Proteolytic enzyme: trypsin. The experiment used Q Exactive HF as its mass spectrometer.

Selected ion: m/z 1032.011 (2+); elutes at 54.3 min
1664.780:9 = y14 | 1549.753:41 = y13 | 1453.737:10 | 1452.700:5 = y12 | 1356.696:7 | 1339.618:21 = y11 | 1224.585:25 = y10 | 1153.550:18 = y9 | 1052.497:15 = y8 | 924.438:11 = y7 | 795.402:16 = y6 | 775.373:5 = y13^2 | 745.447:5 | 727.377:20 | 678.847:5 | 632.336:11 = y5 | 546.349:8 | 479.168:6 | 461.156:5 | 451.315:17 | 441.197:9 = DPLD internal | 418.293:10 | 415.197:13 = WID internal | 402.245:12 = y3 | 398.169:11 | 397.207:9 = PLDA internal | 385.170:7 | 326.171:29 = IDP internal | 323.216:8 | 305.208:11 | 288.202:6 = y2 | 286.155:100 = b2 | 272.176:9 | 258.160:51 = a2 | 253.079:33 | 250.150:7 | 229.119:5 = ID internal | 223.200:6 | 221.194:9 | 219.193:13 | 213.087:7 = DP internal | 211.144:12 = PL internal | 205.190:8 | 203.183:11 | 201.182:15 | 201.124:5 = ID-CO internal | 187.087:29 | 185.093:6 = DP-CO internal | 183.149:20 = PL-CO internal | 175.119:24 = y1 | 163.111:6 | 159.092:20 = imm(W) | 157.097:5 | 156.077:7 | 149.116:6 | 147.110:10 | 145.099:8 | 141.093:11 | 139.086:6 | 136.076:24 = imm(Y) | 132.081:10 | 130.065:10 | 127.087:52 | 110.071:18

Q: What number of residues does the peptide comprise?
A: Residues: 17.

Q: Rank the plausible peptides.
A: VWIDPLDATQEYTENLR
P(correct): 99%
Runners-up: -